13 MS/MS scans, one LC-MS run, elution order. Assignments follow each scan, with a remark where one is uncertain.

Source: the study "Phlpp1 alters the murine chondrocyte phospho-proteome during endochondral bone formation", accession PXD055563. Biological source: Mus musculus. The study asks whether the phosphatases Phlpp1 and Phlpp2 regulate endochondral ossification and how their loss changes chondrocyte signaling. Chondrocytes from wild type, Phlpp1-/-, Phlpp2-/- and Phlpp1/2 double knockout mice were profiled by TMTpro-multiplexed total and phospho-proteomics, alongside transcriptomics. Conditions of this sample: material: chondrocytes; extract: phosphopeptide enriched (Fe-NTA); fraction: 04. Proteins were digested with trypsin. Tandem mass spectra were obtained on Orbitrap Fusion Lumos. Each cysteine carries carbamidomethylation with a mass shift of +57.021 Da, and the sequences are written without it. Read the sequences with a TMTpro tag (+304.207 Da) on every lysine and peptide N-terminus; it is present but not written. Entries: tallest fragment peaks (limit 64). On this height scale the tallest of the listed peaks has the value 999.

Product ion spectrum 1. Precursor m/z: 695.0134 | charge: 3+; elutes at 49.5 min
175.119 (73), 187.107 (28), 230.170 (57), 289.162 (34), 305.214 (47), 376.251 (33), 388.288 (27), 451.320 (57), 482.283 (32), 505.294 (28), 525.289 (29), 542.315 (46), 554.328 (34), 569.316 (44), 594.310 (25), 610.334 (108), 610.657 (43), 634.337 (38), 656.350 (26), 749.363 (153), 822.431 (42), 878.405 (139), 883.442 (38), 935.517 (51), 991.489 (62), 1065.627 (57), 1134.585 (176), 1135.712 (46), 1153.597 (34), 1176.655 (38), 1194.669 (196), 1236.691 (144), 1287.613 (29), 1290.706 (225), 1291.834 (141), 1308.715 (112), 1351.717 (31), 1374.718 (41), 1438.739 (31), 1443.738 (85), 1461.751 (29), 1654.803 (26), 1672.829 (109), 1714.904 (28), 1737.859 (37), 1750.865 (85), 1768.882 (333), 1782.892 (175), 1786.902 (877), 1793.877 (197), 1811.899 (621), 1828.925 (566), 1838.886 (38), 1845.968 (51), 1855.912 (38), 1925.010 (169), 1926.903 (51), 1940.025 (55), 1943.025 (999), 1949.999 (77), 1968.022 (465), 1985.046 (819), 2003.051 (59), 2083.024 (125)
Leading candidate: AEEDEILNRS[Phospho]PRNR
Posterior probability: 0.90
Runners-up: nothing close
Assignments: 175.119: y1, 289.162: y2, 542.315: y4, 376.251: b1, 505.294: b2, 634.337: b3, 749.363: b4, 878.405: b5, 991.489: b6, 1374.718: b9, 525.289: y4-17, 554.328: y9-98^2, 594.310: y9-18^2, 1236.691: y10-98, 1351.717: y11-98, 1443.738: b10-98, 2083.024: prec, 305.214: intact tag

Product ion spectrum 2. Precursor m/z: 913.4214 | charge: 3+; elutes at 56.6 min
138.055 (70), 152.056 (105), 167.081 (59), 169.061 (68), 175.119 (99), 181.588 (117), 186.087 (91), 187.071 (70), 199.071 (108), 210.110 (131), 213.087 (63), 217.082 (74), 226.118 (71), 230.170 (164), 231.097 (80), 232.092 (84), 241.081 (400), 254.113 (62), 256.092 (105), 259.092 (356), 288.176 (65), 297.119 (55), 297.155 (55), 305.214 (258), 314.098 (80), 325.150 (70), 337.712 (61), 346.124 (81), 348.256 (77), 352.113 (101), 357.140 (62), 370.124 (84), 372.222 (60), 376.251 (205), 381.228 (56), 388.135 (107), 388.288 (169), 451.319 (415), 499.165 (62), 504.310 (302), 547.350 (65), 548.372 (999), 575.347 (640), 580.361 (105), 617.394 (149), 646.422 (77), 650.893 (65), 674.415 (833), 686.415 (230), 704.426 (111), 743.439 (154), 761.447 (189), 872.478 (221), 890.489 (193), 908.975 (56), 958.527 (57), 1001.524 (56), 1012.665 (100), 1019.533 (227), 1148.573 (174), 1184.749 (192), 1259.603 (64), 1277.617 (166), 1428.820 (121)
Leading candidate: AQAVSEEEEEEEGQSSS[Phospho]PK
Posterior probability: 0.90
Runners-up: AQAVSEEEEEEEGQSS[Phospho]SPK 0.05
The site of the modification is ambiguous.
Assignments (first sequence): 451.319: y1, 548.372: y2, 376.251: b1, 504.310: b2, 575.347: b3, 674.415: b4, 761.447: b5, 890.489: b6, 1019.533: b7, 1148.573: b8, 1277.617: b9, 617.394: y3-98, 704.426: y4-98, 743.439: b5-18, 872.478: b6-18, 1001.524: b7-18, 1259.603: b9-18, 348.256: a1, 547.350: a3, 646.422: a4, 169.061: internal-EG-18, 186.087: internal-GQ, 187.071: internal-EG, 199.071: internal-SE-18, 217.082: internal-SE, 231.097: internal-EE-28, 241.081: internal-EE-18, 259.092: internal-EE, 346.124: internal-SEE, 370.124: internal-EEE-18, 388.135: internal-EEE, 305.214: intact tag

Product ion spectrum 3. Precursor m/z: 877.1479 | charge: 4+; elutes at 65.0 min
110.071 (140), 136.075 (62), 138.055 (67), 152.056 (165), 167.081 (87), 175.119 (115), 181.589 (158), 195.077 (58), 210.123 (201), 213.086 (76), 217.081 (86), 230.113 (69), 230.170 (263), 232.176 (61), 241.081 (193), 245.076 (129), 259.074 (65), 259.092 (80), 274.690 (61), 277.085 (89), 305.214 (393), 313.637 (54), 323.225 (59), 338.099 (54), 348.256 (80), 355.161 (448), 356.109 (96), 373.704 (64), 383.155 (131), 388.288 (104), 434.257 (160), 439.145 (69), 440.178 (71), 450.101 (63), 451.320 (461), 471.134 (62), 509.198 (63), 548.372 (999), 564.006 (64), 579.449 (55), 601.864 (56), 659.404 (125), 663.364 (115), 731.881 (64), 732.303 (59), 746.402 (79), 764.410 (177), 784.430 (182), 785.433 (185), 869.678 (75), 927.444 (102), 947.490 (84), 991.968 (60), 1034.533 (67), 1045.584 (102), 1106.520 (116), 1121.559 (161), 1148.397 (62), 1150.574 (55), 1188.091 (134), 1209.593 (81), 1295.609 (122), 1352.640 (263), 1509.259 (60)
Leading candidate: ETQTPLATHQS[Phospho]EEDEEDEEM[Oxidation]VEPK
Posterior probability: 0.45
Runners-up: ETQTPLAT[Phospho]HQSEEDEEDEEM[Oxidation]VEPK 0.40
The site of the modification is ambiguous.
Assignments (first sequence): 451.320: y1, 548.372: y2, 274.690: y2^2, 434.257: b1, 663.364: b3, 764.410: b4, 1045.584: b7, 659.404: y3-18, 746.402: b4-18, 927.444: b14-98^2, 991.968: b15-98^2, 110.071: immonium H, 305.214: intact tag

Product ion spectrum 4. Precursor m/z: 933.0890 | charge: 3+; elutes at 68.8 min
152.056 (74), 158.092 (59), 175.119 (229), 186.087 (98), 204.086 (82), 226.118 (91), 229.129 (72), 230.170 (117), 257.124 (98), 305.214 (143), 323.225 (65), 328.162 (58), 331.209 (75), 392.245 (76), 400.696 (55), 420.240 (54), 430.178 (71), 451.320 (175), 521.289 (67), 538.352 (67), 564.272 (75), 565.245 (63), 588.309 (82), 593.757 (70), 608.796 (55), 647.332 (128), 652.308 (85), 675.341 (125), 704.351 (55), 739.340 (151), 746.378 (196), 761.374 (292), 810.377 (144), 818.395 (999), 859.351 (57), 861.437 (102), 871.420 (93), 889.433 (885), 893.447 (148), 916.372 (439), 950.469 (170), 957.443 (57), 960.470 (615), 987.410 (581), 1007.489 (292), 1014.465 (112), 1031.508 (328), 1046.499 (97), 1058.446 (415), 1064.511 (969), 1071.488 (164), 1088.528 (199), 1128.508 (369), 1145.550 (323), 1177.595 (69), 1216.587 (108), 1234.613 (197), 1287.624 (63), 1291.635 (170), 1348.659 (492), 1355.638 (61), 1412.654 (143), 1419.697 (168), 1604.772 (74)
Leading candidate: SEGS[Phospho]GGGAAAGGAAGGGLGGGFASSSM[Oxidation]GVR
Posterior probability: 0.99
Runners-up: nothing close
Assignments: 175.119: y1, 331.209: y3, 652.308: y6, 739.340: y7, 810.377: y8, 957.443: y9, 1014.465: y10, 1071.488: y11, 1128.508: y12, 1355.638: y15, 1412.654: y16, 392.245: b1, 521.289: b2, 859.351: b6, 916.372: b7, 987.410: b8, 1058.446: b9, 158.092: y1-17, 588.309: y6-64, 675.341: y7-64, 746.378: y8-64, 893.447: y9-64, 950.469: y10-64, 1007.489: y11-64, 1064.511: y12-64, 1177.595: y13-64, 1234.613: y14-64, 1291.635: y15-64, 1348.659: y16-64, 1419.697: y17-64, 1604.772: y20-64, 647.332: b4-98, 704.351: b5-98, 761.374: b6-98, 818.395: b7-98, 889.433: b8-98, 960.470: b9-98, 1031.508: b10-98, 1088.528: b11-98, 1145.550: b12-98, 1216.587: b13-98, 1287.624: b14-98, 186.087: internal-GGA, 257.124: internal-GGAA, 305.214: intact tag

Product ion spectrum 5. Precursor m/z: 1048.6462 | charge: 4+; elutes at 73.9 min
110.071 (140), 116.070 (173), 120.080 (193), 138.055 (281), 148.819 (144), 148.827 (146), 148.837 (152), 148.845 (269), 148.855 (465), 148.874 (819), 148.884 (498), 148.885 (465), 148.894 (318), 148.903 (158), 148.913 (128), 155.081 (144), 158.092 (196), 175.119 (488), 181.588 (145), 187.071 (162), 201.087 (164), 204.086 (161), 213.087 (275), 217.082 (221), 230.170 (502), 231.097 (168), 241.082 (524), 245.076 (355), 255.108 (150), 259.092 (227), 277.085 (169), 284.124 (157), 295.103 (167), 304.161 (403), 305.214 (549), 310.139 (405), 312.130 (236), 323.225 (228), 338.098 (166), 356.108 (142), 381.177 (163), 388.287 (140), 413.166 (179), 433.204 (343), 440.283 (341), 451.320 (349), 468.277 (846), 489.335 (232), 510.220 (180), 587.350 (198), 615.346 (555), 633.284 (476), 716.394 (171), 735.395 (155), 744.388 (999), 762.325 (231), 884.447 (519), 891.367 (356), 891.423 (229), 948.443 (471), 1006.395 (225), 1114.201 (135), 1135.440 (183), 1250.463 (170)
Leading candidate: YFEM[Oxidation]GPPDAEEEEGS[Phospho]GQGEEDEEDEDEEAEEER
Posterior probability: 0.90
Runners-up: nothing close
Assignments: 175.119: y1, 304.161: y2, 433.204: y3, 633.284: y5, 762.325: y6, 891.367: y7, 1006.395: y8, 1135.440: y9, 1250.463: y10, 468.277: b1, 615.346: b2, 744.388: b3, 891.423: b4, 948.443: b5, 158.092: y1-17, 884.447: b5-64, 440.283: a1, 587.350: a2, 716.394: a3, 284.124: internal-PDA, 310.139: internal-PPD, 381.177: internal-PPDA, 413.166: internal-PDAE, 510.220: internal-PPDAE, 120.080: immonium F, 305.214: intact tag

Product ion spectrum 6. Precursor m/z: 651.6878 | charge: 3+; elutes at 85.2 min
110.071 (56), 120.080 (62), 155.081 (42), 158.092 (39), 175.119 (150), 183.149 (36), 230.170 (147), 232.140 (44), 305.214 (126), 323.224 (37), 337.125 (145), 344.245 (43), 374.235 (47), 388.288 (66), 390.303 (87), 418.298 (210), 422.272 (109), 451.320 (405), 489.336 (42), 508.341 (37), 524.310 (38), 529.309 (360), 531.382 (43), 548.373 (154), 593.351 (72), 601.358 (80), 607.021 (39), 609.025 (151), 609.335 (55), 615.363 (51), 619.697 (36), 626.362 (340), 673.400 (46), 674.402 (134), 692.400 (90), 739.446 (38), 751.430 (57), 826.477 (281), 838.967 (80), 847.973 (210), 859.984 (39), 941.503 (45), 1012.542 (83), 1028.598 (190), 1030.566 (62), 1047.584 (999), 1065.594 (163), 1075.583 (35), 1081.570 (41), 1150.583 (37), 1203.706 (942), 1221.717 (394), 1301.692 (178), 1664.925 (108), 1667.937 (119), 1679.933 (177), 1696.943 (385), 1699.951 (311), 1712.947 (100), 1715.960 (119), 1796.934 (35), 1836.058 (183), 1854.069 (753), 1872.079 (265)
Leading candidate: LLRSS[Phospho]ADSLPGPISR
Posterior probability: 0.80
Runners-up: LLRS[Phospho]SADSLPGPISR 0.20
The site of the modification is ambiguous.
Assignments (first sequence): 175.119: y1, 529.309: y5, 626.362: y6, 739.446: y7, 826.477: y8, 418.298: b1, 531.382: b2, 344.245: b3^2, 1012.542: b6, 158.092: y1-17, 609.335: y6-17, 1081.570: y11-98, 422.272: b5-98^2, 615.363: b9-98^2, 692.400: b11-98^2, 390.303: a1, 305.214: intact tag

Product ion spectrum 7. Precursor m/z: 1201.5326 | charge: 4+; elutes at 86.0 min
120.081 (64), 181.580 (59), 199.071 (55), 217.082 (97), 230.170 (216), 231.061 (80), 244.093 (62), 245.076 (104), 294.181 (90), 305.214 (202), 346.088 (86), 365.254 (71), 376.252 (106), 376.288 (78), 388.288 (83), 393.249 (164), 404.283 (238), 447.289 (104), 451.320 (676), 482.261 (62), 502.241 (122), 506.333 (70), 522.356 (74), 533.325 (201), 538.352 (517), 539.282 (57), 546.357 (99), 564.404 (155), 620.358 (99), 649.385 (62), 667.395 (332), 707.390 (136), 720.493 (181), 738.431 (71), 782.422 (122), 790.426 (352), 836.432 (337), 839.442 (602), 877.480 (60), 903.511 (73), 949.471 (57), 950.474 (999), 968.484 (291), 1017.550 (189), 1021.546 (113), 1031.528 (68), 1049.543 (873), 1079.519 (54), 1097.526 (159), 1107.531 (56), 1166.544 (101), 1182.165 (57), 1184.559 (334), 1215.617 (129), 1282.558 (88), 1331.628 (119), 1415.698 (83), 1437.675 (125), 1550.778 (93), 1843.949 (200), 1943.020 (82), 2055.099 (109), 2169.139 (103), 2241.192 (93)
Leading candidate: VESSENVPS[Phospho]PTHPPVVINAADDDEDDDDQFSEEGDESK
Posterior probability: 0.95
Runners-up: nothing close
Assignments: 451.320: y1, 538.352: y2, 667.395: y3, 782.422: y4, 839.442: y5, 968.484: y6, 1097.526: y7, 1184.559: y8, 1331.628: y9, 404.283: b1, 533.325: b2, 620.358: b3, 707.390: b4, 836.432: b5, 950.474: b6, 1049.543: b7, 649.385: y3-18, 1079.519: y7-18, 1166.544: y8-18, 1031.528: b7-18, 1215.617: b9-98, 1550.778: b12-98, 1843.949: b15-98, 1943.020: b16-98, 2241.192: b19-98, 376.288: a1, 1021.546: a7, 199.071: internal-ES-18, 217.082: internal-ES, 231.061: internal-DD, 244.093: internal-EN, 245.076: internal-DE, 294.181: internal-PPV, 346.088: internal-DDD, 393.249: internal-PPVV, 506.333: internal-PPVVI, 120.081: immonium F, 305.214: intact tag

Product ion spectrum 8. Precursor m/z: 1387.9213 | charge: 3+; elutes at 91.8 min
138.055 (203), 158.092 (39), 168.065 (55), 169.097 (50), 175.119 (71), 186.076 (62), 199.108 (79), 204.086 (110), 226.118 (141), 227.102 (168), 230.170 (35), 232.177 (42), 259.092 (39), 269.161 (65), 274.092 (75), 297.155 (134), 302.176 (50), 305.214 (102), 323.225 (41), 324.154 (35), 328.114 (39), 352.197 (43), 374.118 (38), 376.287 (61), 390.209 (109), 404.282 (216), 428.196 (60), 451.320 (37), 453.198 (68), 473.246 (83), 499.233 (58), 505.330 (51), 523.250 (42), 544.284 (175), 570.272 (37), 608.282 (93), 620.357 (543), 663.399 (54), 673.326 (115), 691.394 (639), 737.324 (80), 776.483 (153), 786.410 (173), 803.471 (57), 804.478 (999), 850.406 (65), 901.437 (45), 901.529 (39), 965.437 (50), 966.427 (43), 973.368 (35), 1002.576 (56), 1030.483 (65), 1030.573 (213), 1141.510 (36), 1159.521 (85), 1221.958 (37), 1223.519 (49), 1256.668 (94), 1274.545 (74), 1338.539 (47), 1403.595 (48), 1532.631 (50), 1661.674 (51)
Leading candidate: VTDALPEPEPAGAMAAS[Phospho]EEGEEEEDEEDLEAM[Oxidation]QSR
Posterior probability: 0.90
Runners-up: nothing close
Assignments: 175.119: y1, 390.209: y3, 608.282: y5, 737.324: y6, 850.406: y7, 965.437: y8, 1223.519: y10, 1338.539: y11, 404.282: b1, 505.330: b2, 620.357: b3, 691.394: b4, 804.478: b5, 901.529: b6, 1030.573: b7, 1256.668: b9, 158.092: y1-17, 473.246: y4-64, 544.284: y5-64, 673.326: y6-64, 786.410: y7-64, 901.437: y8-64, 1030.483: y9-64, 1159.521: y10-64, 1274.545: y11-64, 1403.595: y12-64, 1532.631: y13-64, 1661.674: y14-64, 376.287: a1, 663.399: a4, 776.483: a5, 1002.576: a7, 169.097: internal-PA, 199.108: internal-PE-28, 226.118: internal-PAG, 227.102: internal-PE, 259.092: internal-EE, 297.155: internal-PAGA, 324.154: internal-PEP, 374.118: internal-EED, 428.196: internal-PAGAM, 453.198: internal-PEPE, 499.233: internal-PAGAMA, 523.250: internal-PEPAGA, 305.214: intact tag

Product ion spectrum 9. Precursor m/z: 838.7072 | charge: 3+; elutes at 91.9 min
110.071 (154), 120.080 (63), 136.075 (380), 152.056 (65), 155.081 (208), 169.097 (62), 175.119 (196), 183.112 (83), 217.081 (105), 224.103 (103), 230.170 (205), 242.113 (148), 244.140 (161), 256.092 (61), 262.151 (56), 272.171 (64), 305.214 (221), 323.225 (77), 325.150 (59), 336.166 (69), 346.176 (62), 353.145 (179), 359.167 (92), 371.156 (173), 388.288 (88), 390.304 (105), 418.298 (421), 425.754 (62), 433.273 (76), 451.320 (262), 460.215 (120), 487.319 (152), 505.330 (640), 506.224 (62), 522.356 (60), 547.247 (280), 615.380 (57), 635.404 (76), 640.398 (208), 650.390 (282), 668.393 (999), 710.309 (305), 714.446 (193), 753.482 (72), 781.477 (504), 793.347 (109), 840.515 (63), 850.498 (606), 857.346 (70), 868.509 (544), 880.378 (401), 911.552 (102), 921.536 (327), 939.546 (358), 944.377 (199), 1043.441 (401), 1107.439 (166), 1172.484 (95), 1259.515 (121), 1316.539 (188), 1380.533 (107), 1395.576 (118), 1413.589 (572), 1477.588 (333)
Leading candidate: LSYLSAPGSEYSM[Oxidation]YSTDS[Phospho]R
Posterior probability: 0.90
Runners-up: LSYLSAPGSEYSM[Oxidation]YST[Phospho]DSR 0.05
The site of the modification is ambiguous.
Assignments (first sequence): 175.119: y1, 418.298: b1, 505.330: b2, 668.393: b3, 781.477: b4, 868.509: b5, 939.546: b6, 244.140: y2-98, 359.167: y3-98, 460.215: y4-98, 547.247: y5-98, 710.309: y6-98, 857.346: y7-98, 944.377: y8-98, 1107.439: y9-98, 1380.533: y12-98, 1477.588: y13-98, 487.319: b2-18, 850.498: b5-18, 921.536: b6-18, 390.304: a1, 640.398: a3, 753.482: a4, 840.515: a5, 911.552: a6, 155.081: internal-PG, 169.097: internal-AP, 217.081: internal-SE, 224.103: internal-PGS-18, 242.113: internal-PGS, 371.156: internal-PGSE, 136.075: immonium Y, 305.214: intact tag

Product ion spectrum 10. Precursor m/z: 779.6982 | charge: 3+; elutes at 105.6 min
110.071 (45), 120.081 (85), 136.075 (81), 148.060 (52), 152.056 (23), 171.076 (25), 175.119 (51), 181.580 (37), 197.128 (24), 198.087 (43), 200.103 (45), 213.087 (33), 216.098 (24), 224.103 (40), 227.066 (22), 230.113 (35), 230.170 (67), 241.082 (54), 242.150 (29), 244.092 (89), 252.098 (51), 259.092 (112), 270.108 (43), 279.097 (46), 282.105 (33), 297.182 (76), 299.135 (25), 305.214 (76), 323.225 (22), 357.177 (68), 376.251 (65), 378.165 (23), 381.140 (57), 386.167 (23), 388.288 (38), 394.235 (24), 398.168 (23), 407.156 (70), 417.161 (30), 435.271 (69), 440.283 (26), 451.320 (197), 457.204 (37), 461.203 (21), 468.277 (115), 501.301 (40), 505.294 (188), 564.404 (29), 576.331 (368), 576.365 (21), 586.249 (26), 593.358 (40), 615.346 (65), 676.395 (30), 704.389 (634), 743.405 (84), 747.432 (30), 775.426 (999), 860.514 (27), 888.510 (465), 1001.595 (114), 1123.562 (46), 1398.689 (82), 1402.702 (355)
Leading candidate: AEAQALLQDYVSTQS[Phospho]AEE
Posterior probability: 0.40
Runners-up: AEAQALLQDYVS[Phospho]TQSAEE 0.30; AEAQALLQDYVST[Phospho]QSAEE 0.15; AEAQALLQDY[Phospho]VSTQSAEE 0.10
The site of the modification is ambiguous.
Assignments (first sequence): 148.060: y1, 376.251: b1, 505.294: b2, 576.331: b3, 704.389: b4, 775.426: b5, 888.510: b6, 1001.595: b7, 259.092: y2-18, 417.161: y4-98, 676.395: a4, 747.432: a5, 860.514: a6, 200.103: internal-AQ, 216.098: internal-QD-28, 230.113: internal-TQ, 242.150: internal-LQ, 244.092: internal-QD, 279.097: internal-DY, 357.177: internal-LQD, 378.165: internal-DYV, 407.156: internal-QDY, 136.075: immonium Y, 305.214: intact tag

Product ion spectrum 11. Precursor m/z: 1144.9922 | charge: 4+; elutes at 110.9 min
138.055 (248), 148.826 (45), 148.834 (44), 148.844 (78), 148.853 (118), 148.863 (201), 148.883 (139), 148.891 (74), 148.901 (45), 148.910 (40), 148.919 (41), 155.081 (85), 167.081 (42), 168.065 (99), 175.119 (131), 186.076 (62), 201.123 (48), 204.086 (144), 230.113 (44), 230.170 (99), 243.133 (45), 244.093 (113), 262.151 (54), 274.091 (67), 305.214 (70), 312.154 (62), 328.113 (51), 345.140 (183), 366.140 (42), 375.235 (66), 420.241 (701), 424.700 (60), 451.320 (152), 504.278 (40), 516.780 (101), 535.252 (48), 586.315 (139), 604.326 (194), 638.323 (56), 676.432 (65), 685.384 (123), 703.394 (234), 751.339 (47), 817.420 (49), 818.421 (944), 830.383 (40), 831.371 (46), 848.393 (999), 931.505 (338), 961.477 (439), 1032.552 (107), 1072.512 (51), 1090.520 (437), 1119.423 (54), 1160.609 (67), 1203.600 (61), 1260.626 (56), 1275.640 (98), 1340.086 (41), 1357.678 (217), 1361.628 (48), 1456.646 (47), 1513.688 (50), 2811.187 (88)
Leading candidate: DPSVDITQDLVDESEEERFDDM[Oxidation]S[Phospho]S[Phospho]PGLELPSCELSR
Posterior probability: 0.50
Runners-up: DPSVDITQDLVDES[Phospho]EEERFDDM[Oxidation]SS[Phospho]PGLELPSCELSR 0.35; DPSVDITQDLVDES[Phospho]EEERFDDM[Oxidation]S[Phospho]SPGLELPSCELSR 0.10
The site of the modification is ambiguous.
Assignments (first sequence): 175.119: y1, 262.151: y2, 375.235: y3, 504.278: y4, 751.339: y6, 848.393: y7, 424.700: y7^2, 961.477: y8, 1090.520: y9, 1203.600: y10, 1260.626: y11, 1357.678: y12, 420.241: b1, 604.326: b3, 703.394: b4, 818.421: b5, 931.505: b6, 1032.552: b7, 1160.609: b8, 1275.640: b9, 830.383: y7-18, 831.371: y7-17, 1072.512: y9-18, 586.315: b3-18, 685.384: b4-18, 155.081: internal-PG, 201.123: internal-LS, 230.113: internal-TQ, 243.133: internal-LE, 244.093: internal-QD, 345.140: internal-TQD, 305.214: intact tag

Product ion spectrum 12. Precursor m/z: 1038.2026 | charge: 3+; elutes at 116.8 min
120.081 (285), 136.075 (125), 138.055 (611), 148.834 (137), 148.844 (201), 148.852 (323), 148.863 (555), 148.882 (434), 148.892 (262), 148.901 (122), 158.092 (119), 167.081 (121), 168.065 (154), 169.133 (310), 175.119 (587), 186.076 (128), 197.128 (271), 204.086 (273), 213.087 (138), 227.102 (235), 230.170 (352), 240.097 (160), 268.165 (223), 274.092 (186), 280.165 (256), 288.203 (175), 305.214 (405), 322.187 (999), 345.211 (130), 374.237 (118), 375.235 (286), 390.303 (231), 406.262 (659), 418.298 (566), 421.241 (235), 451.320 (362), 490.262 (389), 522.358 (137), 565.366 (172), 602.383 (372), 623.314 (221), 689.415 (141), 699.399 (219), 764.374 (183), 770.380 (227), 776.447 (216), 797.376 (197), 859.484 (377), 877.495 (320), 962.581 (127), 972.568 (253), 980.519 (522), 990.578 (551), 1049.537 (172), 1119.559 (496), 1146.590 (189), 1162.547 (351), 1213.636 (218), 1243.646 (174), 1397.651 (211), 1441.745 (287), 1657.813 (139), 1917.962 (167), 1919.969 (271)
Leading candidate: TPVSSTLPVATQSPTPPS[Phospho]PLFSVDFR
Posterior probability: 0.98
Runners-up: nothing close
Assignments: 175.119: y1, 322.187: y2, 623.314: y5, 770.380: y6, 980.519: y8, 406.262: b1, 602.383: b3, 689.415: b4, 776.447: b5, 877.495: b6, 990.578: b7, 158.092: y1-17, 1049.537: y9-98, 1146.590: y10-98, 1243.646: y11-98, 1441.745: y13-98, 859.484: b6-18, 972.568: b7-18, 962.581: a7, 268.165: internal-PVA, 120.081: immonium F, 305.214: intact tag

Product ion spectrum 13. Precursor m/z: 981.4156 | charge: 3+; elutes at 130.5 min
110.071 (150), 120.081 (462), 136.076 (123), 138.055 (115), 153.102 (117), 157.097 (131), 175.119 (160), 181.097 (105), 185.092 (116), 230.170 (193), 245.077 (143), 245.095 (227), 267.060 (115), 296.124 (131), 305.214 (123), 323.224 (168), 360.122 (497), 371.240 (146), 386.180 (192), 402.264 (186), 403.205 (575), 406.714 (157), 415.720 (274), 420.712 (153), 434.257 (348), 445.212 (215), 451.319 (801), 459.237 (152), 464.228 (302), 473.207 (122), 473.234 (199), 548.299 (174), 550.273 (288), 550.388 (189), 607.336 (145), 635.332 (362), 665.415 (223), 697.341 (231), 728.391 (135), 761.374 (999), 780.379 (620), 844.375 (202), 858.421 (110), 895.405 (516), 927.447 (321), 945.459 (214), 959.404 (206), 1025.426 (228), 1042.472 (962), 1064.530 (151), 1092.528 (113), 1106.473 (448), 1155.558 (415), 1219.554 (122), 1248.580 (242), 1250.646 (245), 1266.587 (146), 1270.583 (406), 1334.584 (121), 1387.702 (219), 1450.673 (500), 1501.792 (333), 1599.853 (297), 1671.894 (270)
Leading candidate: EGGSGS[Phospho]PSFSSPM[Oxidation]DIFDM[Oxidation]FFGGGGR
Posterior probability: 0.95
Runners-up: nothing close
Assignments: 175.119: y1, 403.205: y5, 550.273: y6, 697.341: y7, 844.375: y8, 959.404: y9, 1106.473: y10, 1219.554: y11, 1334.584: y12, 434.257: b1, 548.299: b3, 635.332: b4, 386.180: y5-17, 780.379: y8-64, 895.405: y9-64, 1042.472: y10-64, 1155.558: y11-64, 1270.583: y12-64, 761.374: b6-98, 858.421: b7-98, 945.459: b8-98, 1025.426: b8-18, 1092.528: b9-98, 1266.587: b11-98, 607.336: a4, 360.122: internal-PM[Oxidation]D, 473.207: internal-PM[Oxidation]DI, 120.081: immonium F, 305.214: intact tag